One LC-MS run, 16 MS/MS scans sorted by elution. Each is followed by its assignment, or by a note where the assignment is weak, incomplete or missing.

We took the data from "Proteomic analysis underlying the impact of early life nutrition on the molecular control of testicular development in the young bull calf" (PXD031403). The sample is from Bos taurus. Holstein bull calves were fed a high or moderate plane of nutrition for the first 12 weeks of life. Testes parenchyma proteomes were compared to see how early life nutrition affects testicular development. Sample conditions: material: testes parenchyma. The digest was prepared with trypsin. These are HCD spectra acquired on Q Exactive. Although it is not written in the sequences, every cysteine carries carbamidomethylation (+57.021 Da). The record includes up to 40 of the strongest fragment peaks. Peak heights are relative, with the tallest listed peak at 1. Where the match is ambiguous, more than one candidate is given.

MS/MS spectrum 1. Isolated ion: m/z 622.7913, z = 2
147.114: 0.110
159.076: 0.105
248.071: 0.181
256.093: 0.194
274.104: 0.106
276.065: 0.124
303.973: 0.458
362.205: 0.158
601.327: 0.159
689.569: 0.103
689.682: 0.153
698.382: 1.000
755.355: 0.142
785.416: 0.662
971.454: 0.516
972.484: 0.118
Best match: GSEGESPPAAASGK
Confidence: good
Labelled peaks: y1 = 147.114, int(AS) = 159.076, b3-H2O = 256.093, b3 = 274.104, y4 = 362.205, y7 = 601.327, y8 = 698.382, y9 = 785.416

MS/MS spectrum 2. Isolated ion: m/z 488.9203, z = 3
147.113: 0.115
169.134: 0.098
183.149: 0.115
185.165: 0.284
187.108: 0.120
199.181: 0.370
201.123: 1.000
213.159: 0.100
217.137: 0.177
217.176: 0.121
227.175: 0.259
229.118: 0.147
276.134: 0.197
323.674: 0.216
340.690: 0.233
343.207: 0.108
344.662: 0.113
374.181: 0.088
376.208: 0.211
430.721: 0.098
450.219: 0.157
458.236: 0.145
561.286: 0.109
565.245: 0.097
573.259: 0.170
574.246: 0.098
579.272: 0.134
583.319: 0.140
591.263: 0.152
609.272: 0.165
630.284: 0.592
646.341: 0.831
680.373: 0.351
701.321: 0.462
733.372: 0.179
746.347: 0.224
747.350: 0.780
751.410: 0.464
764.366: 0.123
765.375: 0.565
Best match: QHNAGTPLPVSSEK
Confidence: good
Labelled peaks: y1 = 147.113, y6^2 = 323.674, b7-H2O^2 = 344.662, y4 = 450.219, b6-H2O = 591.263, b6 = 609.272, y6 = 646.341

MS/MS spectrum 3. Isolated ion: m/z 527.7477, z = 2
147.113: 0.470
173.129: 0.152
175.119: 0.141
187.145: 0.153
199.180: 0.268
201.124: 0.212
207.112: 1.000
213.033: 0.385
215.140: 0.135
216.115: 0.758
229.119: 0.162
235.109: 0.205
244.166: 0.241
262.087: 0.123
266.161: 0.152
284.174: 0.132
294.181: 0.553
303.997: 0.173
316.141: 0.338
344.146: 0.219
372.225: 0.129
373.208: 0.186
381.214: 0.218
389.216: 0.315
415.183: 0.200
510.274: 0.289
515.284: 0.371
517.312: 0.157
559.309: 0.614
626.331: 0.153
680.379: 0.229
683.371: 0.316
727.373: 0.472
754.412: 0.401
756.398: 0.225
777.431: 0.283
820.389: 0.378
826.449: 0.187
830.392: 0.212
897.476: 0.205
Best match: SFNM[+15.9949]PSLDK
Confidence: good
Labelled peaks: y1 = 147.113, a2 = 207.112, b2 = 235.109, y5 = 559.309, y7 = 820.389

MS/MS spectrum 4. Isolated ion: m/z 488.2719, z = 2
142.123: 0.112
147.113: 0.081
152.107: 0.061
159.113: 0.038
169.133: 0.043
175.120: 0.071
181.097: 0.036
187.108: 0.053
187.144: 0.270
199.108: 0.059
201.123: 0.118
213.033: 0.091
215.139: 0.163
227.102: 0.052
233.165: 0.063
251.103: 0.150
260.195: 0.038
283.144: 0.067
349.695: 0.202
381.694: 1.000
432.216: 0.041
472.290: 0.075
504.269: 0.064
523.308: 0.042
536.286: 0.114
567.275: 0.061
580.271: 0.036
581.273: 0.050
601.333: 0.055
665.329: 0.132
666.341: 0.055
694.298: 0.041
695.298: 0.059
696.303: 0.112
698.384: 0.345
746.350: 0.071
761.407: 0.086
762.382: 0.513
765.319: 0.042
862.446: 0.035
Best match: LTAVESDLK
Confidence: good
Labelled peaks: y1 = 147.113, a2 = 187.144, b2 = 215.139, y2 = 260.195, y7 = 761.407, y8 = 862.446

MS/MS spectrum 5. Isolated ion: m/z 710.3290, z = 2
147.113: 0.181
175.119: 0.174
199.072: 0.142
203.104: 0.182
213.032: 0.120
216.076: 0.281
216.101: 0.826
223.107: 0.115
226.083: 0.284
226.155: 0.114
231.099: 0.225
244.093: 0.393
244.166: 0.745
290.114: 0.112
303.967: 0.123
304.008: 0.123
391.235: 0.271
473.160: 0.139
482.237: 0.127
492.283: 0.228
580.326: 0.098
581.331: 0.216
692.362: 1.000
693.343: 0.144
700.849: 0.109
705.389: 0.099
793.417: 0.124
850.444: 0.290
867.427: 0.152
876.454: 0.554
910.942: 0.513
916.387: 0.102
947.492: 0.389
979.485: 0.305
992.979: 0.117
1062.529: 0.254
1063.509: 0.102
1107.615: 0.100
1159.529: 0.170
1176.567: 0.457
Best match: NENDAGNNVTFPK
Confidence: firm
Labelled peaks: y1 = 147.113, a2 = 216.101, b2-H2O = 226.083, y2-H2O = 226.155, b2 = 244.093, y2 = 244.166, y3 = 391.235, b4 = 473.160, y4 = 492.283, y6 = 705.389, y8 = 876.454, y9 = 947.492, y10 = 1062.529, y11-NH3 = 1159.529, y11 = 1176.567

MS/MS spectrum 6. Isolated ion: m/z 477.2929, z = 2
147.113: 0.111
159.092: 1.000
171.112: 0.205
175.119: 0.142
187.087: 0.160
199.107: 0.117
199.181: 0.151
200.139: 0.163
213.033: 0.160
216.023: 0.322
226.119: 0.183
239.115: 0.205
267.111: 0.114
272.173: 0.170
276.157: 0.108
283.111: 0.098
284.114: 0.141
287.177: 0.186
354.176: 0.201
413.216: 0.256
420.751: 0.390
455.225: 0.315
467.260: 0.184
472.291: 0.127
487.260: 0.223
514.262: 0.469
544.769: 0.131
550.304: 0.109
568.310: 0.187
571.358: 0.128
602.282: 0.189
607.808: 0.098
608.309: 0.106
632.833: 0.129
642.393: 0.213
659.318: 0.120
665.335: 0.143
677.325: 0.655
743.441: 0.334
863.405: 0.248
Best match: LPTAVTPVR
Confidence: firm
Labelled peaks: y1 = 175.119, y8^2 = 420.751, y4 = 472.291, y5 = 571.358, y6 = 642.393, y7 = 743.441

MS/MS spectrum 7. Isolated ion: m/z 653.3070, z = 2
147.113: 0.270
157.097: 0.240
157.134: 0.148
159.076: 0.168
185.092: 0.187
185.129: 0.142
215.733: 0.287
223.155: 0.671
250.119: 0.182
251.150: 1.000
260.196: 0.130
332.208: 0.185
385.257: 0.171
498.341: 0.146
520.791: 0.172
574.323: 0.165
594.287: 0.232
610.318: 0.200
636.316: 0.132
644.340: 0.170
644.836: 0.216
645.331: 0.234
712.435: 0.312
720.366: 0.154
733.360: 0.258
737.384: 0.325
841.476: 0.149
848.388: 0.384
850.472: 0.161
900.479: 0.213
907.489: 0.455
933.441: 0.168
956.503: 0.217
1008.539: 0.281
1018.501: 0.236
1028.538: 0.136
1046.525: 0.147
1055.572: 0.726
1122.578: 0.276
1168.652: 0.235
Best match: SAEGLDFEANPR
Confidence: good
Labelled peaks: b2 = 159.076, y6 = 733.360, y7 = 848.388, y9 = 1018.501
Probable second peptide in the scan: HLVDEPQNLIK (2+), giving y1 = 147.113, b2 = 251.150, y2 = 260.196, b5 = 594.287, y6 = 712.435, y7 = 841.476, b8 = 933.441, y8 = 956.503, b9 = 1046.525, y9 = 1055.572, y10 = 1168.652

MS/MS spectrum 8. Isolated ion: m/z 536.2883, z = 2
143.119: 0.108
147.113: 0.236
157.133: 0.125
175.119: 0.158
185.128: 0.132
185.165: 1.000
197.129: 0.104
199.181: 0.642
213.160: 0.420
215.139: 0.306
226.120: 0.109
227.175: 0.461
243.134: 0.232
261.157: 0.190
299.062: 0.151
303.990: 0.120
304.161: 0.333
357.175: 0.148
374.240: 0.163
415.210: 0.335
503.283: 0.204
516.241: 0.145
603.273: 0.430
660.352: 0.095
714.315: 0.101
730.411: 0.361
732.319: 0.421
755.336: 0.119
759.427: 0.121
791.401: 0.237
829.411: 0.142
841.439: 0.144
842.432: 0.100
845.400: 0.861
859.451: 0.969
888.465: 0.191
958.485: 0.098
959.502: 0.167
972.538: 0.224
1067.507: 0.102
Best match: LLLESPDER
Confidence: firm
Labelled peaks: y1 = 175.119, a2 = 199.181, b2 = 227.175, y2 = 304.161, y4 = 516.241, y5 = 603.273, y6 = 732.319, y7 = 845.400, y8 = 958.485

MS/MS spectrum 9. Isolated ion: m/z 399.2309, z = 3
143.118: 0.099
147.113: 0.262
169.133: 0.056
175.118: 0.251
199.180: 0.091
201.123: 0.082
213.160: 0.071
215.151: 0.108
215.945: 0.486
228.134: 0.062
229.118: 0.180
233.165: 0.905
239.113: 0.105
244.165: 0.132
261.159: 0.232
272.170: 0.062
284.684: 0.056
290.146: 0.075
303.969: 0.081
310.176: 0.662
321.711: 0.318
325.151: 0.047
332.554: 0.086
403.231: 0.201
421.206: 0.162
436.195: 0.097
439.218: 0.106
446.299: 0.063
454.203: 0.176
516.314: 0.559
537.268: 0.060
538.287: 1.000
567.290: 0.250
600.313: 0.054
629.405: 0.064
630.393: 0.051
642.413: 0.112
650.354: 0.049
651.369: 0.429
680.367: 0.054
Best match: THSQLIIIDR
Confidence: firm
Labelled peaks: y1 = 175.118, b2 = 239.113, y2 = 290.146, y3 = 403.231, b4-H2O = 436.195, b4 = 454.203, y4 = 516.314, b5 = 567.290, y5 = 629.405, b6 = 680.367

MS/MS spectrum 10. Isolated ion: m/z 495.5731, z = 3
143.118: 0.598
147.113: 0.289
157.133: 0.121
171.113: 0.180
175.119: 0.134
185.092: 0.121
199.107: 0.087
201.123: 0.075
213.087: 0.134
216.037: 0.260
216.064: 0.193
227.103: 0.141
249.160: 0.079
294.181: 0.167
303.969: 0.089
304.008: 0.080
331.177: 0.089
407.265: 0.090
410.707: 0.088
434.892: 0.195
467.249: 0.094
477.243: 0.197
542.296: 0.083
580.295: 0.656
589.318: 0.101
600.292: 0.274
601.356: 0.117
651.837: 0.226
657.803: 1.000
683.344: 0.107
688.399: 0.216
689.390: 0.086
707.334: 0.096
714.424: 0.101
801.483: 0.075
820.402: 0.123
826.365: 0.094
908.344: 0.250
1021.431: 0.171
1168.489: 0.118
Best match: AVDSSSMREDLFK
Confidence: firm
Labelled peaks: a2 = 143.118, y1 = 147.113, b2 = 171.113, y2 = 294.181, y3 = 407.265, y10^2 = 600.292, y11^2 = 657.803, y12^2 = 707.334

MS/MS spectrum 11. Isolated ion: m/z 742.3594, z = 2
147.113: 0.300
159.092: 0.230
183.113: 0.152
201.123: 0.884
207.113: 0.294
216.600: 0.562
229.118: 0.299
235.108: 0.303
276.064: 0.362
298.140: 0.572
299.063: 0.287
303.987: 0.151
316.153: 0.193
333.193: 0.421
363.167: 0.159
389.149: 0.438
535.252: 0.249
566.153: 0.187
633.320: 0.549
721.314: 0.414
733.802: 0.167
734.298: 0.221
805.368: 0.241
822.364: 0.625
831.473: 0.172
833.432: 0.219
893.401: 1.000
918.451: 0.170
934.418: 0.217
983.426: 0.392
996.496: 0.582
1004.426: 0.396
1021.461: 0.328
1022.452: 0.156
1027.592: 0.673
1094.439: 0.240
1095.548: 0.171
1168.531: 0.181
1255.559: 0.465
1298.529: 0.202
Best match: DCLVYSIPTNSSK
Confidence: firm
Labelled peaks: y1 = 147.113, b2 = 276.064, b3 = 389.149, y6 = 633.320, y8 = 833.432, y9 = 996.496
Probable second peptide in the scan: EVSFQATGESDWK (2+), giving b2 = 229.118, b3 = 316.153, y2 = 333.193, y4 = 535.252, y6 = 721.314, y7 = 822.364, y8 = 893.401, y9 = 1021.461, y10 = 1168.531, y11 = 1255.559

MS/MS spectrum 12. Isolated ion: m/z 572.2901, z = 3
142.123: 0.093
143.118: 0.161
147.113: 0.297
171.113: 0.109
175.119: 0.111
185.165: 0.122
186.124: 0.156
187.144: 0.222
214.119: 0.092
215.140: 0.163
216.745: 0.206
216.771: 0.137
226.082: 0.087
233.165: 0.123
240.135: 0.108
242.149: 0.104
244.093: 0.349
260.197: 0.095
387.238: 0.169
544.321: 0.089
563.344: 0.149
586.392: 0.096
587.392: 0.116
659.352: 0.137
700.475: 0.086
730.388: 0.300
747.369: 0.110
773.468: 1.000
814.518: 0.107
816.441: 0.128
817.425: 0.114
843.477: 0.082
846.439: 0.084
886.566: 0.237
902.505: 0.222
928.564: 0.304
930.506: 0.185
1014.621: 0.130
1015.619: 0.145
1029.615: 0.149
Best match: WTQVNQDIADQLQR
Confidence: good
Labelled peaks: y1 = 175.119, y4 = 544.321, y5 = 659.352, y6 = 730.388, y7 = 843.477

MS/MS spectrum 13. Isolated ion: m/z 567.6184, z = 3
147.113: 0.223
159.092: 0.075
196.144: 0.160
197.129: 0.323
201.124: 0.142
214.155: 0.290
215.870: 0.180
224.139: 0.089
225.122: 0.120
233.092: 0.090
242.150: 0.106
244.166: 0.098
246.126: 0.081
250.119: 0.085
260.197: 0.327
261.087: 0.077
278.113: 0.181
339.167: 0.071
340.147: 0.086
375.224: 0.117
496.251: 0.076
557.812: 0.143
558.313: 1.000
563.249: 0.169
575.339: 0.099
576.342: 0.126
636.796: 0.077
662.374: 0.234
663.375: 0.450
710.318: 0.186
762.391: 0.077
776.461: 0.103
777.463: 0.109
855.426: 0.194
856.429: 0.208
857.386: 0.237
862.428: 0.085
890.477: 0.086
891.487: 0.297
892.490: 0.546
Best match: NYSVVFPHDEPLAGR
Confidence: tentative
Labelled peaks: a2 = 250.119, b2-NH3 = 261.087, b2 = 278.113, y9^2 = 496.251
Probable second peptide in the scan: QIDLSTVDLK (2+), giving y1 = 147.113, b2 = 242.150, y2 = 260.197, y3 = 375.224, y5 = 575.339, y6 = 662.374, y8 = 890.477

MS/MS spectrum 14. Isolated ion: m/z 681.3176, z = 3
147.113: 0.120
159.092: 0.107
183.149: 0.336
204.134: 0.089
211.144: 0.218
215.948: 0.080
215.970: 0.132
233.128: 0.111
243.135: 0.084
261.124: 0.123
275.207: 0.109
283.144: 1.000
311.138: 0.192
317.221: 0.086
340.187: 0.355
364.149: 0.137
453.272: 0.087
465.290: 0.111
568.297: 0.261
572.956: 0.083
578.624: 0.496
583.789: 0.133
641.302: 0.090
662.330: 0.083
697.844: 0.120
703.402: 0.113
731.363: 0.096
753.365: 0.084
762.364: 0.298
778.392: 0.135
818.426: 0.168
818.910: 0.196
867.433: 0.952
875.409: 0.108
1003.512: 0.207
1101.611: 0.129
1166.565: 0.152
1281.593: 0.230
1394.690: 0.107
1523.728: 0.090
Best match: QEQAHDDAIWSVAWGSNK
Confidence: tentative
Labelled peaks: y1 = 147.113, W immonium = 159.092, y6 = 662.330
Probable second peptide in the scan: FYPLEIDYGQDEEAVKK (3+), giving y2 = 275.207, b2 = 311.138, y6 = 703.402, y7 = 818.426, y9 = 1003.512, y10 = 1166.565, y11 = 1281.593, y13 = 1523.728

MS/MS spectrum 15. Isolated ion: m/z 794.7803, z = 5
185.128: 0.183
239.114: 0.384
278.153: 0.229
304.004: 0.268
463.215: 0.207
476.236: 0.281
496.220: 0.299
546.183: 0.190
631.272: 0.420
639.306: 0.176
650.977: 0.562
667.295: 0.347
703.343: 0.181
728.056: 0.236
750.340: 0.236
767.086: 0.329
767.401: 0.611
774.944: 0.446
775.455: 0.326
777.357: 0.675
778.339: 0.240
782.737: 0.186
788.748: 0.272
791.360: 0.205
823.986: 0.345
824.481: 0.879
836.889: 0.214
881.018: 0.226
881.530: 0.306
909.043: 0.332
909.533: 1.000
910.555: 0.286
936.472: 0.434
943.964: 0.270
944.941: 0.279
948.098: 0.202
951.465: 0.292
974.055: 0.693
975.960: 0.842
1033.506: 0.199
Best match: THSDSKPYGPTSVSLDFSLPGM[+15.9949]EHVYGIPEHADNLR
Confidence: tentative
Labelled peaks: b2 = 239.114, y8^2 = 476.236, y17^3 = 650.977, b16^2 = 836.889, y17-CH4SO^2 = 943.964, b18-H2O^2 = 944.941, y8 = 951.465, y17^2 = 975.960

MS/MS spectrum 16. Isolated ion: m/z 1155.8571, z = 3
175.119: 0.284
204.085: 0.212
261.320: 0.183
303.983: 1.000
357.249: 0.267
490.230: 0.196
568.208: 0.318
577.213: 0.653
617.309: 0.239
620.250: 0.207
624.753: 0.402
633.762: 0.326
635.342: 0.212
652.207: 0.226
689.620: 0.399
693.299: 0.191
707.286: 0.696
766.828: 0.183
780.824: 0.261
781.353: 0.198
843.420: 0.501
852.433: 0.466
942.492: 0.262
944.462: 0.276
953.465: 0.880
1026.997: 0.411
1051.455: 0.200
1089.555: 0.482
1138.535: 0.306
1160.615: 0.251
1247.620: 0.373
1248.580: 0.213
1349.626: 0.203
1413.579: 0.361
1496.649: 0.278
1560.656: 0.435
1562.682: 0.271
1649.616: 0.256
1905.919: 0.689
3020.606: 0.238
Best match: M[+15.9949]HHDDGLEDSLFFPSGTTNTSAFVEQNDPLK
Confidence: good
Labelled peaks: y3 = 357.249, b10-H2O^2 = 568.208, b10^2 = 577.213, b11-H2O^2 = 624.753, b11^2 = 633.762, b5 = 652.207, b12^2 = 707.286, b13^2 = 780.824, y7 = 843.420, y8 = 942.492, y18-H2O^2 = 944.462, y18^2 = 953.465, y19^2 = 1026.997, y9 = 1089.555, y10 = 1160.615, y11 = 1247.620, b12 = 1413.579, b13-CH4SO = 1496.649, b13 = 1560.656, y18 = 1905.919